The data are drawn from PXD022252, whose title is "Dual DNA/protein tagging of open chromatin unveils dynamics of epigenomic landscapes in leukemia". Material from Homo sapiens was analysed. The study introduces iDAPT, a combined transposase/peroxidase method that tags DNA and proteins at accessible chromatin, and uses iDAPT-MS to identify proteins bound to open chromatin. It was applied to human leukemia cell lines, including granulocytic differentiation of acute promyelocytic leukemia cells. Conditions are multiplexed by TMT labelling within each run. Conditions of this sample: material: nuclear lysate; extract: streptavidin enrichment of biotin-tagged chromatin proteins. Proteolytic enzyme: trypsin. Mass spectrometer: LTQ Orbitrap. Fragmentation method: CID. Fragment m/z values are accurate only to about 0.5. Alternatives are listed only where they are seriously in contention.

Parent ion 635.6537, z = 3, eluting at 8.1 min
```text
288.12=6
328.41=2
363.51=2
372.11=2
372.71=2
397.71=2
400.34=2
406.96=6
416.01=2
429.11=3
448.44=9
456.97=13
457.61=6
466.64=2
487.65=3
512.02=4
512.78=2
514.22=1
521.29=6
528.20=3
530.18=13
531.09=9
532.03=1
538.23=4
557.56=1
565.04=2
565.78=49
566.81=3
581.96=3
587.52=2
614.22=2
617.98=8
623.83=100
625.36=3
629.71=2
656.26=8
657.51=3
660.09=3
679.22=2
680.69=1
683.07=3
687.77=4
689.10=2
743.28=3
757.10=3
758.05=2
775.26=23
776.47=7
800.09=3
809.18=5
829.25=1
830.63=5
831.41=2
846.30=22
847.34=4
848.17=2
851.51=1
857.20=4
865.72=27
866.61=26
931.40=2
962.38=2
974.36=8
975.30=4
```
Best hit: [TMT6plex]-AQVQSSTQADEDQIR, probability 0.99
PTMs: a TMT 6/10/11-plex tag on the N-terminus
Formula: C74[13C]4H130N23[15N]O31
Calculated mass: 1903.9438 Da
Error: -2.4 ppm
Share of listed intensity explained: 41%
Organism: Homo sapiens
Neutral mass: 1903.939 Da
Stretches of unproven order: A1-Q2, D10-E11, D12-Q13
Assigned peaks: b9^2 = 565.78; b14^2 = 865.72; y6 = 775.26; y7 = 846.30; b8^2 = 530.18; b4 = 656.26; y8 = 974.36; y2 = 288.12; y7 M+1 = 847.34; b11^2 = 687.77; y8 M+1 = 975.30; y9^2 = 538.23; y8^2 = 487.65; b3 = 528.20; b5 = 743.28; y11^2 = 625.36; b2 = 429.11; b7 = 931.40